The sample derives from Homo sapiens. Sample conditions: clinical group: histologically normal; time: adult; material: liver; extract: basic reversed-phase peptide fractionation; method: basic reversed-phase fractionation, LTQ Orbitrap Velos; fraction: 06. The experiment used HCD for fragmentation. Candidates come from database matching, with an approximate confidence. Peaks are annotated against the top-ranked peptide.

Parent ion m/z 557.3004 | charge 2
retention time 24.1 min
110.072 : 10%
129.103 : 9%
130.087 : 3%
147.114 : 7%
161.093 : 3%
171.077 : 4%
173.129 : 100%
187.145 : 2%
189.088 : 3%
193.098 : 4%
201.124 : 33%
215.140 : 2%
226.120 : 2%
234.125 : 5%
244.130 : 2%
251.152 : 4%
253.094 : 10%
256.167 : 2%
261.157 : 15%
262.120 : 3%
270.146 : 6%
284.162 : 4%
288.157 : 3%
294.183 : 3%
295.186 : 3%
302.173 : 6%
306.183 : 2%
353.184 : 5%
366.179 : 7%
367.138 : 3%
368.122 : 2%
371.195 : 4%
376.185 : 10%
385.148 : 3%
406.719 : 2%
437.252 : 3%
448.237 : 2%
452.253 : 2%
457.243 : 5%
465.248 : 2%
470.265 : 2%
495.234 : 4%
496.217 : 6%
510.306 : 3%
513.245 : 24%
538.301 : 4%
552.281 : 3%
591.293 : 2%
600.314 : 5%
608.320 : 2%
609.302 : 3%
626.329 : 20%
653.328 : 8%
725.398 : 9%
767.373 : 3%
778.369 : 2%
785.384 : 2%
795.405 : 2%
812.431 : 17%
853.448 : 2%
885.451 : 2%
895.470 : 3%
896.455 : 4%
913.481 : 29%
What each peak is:
  147.114 y1 +K
  261.157 y2 +N
  376.185 y3 +D
  513.245 y4 +H
  626.329 y5 +L
  725.398 y6 +V
  812.431 y7 +S
  406.719 y7++
  913.481 y8 +T
  457.243 y8++
  201.124 b2 +SL
  302.173 b3 +T
  853.448 b8
  129.103 y1-H2O
  130.087 y1-NH3
  244.130 y2-NH3
  495.234 y4-H2O
  496.217 y4-NH3
  608.320 y5-H2O
  609.302 y5-NH3
  795.405 y7-NH3
  895.470 y8-H2O
  896.455 y8-NH3
  448.237 y8-H2O++
  284.162 b3-H2O
  371.195 b4-H2O
  470.265 b5-H2O
  173.129 a2
  161.093 TS-CO internal
  171.077 TS-H2O internal
  187.145 LT-CO internal
  189.088 TS internal
  215.140 LT internal
  251.152 LH internal
  253.094 HD internal
  270.146 TSV-H2O internal
  288.157 TSV internal
  366.179 LHD internal
  367.138 HDN internal
  437.252 SVLH internal
  465.248 VLHD internal
  110.072 immonium H
Match: SLTSVLHDNK (prob. 0.99)
Modified residues: none | Intensity explained: 85% | Backbone bonds with an ion: 8 of 9 | Residues whose order the peaks leave open: S1-L2